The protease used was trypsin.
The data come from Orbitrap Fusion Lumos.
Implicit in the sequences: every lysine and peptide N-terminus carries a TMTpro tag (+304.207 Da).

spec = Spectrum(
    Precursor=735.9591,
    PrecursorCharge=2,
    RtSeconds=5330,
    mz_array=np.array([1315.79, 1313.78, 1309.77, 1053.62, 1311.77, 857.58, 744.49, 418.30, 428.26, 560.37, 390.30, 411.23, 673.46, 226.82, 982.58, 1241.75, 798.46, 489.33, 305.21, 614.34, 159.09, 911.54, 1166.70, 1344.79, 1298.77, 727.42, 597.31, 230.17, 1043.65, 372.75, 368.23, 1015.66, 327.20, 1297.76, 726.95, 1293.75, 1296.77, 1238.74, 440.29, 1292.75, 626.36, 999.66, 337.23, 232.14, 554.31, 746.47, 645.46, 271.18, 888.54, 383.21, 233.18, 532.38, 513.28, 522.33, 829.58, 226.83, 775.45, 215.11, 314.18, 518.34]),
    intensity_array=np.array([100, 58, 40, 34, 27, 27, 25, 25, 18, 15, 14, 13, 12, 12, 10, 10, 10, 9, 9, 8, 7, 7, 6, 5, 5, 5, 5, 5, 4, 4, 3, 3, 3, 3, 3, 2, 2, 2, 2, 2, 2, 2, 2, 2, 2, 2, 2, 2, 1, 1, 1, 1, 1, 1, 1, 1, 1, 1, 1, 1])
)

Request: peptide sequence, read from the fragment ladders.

Since the precursor at m/z 735.9591 has charge 2+, its neutral mass is 1469.904 Da.

The y ions, taken from the C-terminus, build up from water plus a proton (19.018):
y2 232.14: +213.12 = a gap consistent with G + R, or N + V
y4 428.26: +196.12 = a gap consistent with P + V
y5 614.34: +186.08 = W
y6 727.42: +113.08 = L/I
y7 798.46: +71.04 = A
y8 911.54: +113.08 = L/I
y9 982.58: +71.04 = A
y10 1053.62: +71.04 = A
Final y -> MH+: 417.29 = L/I with the terminal +304.21

Beginning at a proton (1.007), read the b ions from the N-terminus:
b1 418.30: +417.29 = L/I with the terminal +304.21
b2 489.33: +71.03 = A
b3 560.37: +71.04 = A
b4 673.46: +113.09 = L/I
b5 744.49: +71.03 = A
b6 857.58: +113.09 = L/I
b7 1043.65: +186.07 = W

Together the steps give LAALALW[196.12][213.12], with each open stretch written as its mass. Any L could be I.

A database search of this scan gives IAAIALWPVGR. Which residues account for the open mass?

Gap 196.12 -> PV (196.121)
Gap 213.12 -> GR (213.123)
Calculated mass 1469.904 Da; observed 1469.904 Da.

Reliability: confident
Annotation: 159.09 Imm-W | 215.11 y2-NH3 | 232.14 y2 | 305.21 intact tag | 314.18 y3-NH3 | 327.20 int. AAIA | 383.21 int. WPV | 390.30 a1 | 411.23 y4-NH3 | 418.30 b1 | 428.26 y4 | 489.33 b2 | 532.38 a3 | 560.37 b3 | 597.31 y5-NH3 | 614.34 y5 | 645.46 a4 | 673.46 b4 | 726.95 p-H2O^2 | 727.42 y6 | 744.49 b5 | 798.46 y7 | 829.58 a6 | 857.58 b6 | 911.54 y8 | 982.58 y9 | 1015.66 a7 | 1043.65 b7 | 1053.62 y10